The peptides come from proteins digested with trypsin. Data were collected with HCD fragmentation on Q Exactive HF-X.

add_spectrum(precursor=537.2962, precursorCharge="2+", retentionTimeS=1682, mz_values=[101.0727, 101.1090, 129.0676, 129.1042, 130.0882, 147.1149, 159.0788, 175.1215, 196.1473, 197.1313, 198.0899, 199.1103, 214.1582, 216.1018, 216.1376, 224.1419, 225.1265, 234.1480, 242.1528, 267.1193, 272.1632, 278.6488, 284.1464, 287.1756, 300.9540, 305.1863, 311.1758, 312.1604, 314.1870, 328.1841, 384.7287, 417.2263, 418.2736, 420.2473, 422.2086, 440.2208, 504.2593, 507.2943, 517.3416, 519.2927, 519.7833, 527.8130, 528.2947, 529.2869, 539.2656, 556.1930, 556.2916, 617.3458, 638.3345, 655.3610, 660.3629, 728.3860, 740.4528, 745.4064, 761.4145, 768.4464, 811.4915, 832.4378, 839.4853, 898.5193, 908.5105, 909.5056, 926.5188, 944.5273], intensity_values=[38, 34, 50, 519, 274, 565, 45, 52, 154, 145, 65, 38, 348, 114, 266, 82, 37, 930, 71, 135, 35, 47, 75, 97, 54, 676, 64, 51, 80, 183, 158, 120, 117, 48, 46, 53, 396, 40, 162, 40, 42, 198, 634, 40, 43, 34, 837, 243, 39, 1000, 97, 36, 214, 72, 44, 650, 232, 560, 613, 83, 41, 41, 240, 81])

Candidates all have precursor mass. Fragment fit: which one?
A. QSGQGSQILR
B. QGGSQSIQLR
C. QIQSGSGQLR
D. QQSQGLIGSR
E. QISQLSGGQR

The answer is E, QISQLSGGQR. b and y ions matched in the spectrum: 2 for A, 1 for B, 4 for C, 1 for D and 7 for E.

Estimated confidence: confident
Annotation: 528.29: precursor-H2O²⁺, 832.44: y8, 504.26: y5, 214.16: a2, 617.35: y6, 417.23: y4, 224.14: b2-H2O, 745.41: y7, 242.15: b2, 311.18: b3-H2O, 440.22: b4-NH3, 175.12: y1, 312.16: b3-NH3, 101.07: a1, 225.13: b2-NH3, 728.39: y7-NH3
Likely co-fragmented peptide: RAVNDVIASK (2+), giving 147.11: y1, 234.15: y2, 305.19: y3, 418.27: y4, 517.34: y5, 556.29: b5, 655.36: b6, 768.45: b7, 839.49: b8, 926.52: b9